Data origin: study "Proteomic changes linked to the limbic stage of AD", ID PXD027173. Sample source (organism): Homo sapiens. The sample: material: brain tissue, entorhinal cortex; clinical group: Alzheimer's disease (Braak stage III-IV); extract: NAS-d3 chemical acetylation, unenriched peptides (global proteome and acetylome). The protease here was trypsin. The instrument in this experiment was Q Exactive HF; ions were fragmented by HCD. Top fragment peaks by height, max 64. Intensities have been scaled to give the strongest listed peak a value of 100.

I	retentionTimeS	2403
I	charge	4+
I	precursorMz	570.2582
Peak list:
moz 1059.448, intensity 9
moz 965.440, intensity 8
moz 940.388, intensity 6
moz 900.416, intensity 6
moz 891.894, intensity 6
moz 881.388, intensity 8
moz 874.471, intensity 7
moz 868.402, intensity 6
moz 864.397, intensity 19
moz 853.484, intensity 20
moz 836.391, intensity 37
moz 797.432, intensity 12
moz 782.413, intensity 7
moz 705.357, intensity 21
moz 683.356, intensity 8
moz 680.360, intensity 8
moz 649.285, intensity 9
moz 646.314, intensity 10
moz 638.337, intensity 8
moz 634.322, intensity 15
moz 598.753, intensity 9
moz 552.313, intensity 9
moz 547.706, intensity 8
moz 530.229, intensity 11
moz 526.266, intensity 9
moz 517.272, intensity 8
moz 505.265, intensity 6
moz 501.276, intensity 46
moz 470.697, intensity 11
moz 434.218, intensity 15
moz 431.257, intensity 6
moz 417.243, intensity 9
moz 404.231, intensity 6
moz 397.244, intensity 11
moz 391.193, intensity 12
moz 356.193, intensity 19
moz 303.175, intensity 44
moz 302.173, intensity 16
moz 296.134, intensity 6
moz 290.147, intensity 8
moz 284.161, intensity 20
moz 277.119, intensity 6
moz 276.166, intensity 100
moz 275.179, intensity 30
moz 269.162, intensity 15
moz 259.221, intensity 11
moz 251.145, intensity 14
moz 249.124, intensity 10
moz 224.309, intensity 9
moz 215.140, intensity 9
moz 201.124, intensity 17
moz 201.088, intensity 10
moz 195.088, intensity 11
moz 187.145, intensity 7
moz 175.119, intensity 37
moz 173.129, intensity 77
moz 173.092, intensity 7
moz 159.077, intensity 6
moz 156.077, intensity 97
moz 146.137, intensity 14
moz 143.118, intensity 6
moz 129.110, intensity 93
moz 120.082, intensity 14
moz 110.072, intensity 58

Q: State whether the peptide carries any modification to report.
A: Yes. Present: carbamidomethylation on C12 and carbamidomethylation on C13.

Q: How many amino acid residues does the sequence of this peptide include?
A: Its length is 19 residues.

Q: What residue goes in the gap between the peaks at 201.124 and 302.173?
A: The spacing comes out at 101.049. That corresponds to threonine (T), residue mass 101.048.

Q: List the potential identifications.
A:
1. SLTGHDQELTHC[Carbamidomethyl]C[Carbamidomethyl]THPTQR (almost certain, 99%)

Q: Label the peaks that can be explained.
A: 110.072 -> immonium H; 173.129 -> a2; 175.119 -> y1; 201.124 -> b2; 251.145 -> y4++; 284.161 -> b3-H2O; 296.134 -> TGH internal; 302.173 -> b3; 303.175 -> y2; 404.231 -> y3; 501.276 -> y4; 530.229 -> y8++; 598.753 -> y9++; 638.337 -> y5; 649.285 -> y10++; 881.388 -> y7-H2O; 891.894 -> y14++; 1059.448 -> y8

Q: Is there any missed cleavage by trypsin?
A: No missed sites.

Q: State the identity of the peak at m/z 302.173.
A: The peak at m/z 302.173 is b3: the first 3 residues (SLT), charge 1+.

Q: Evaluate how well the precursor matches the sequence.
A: Error +1.0 ppm vs. calculated m/z 570.2577.

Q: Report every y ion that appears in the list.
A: y1, y2, y3, y4, y5, y8, y9, y10 and y14.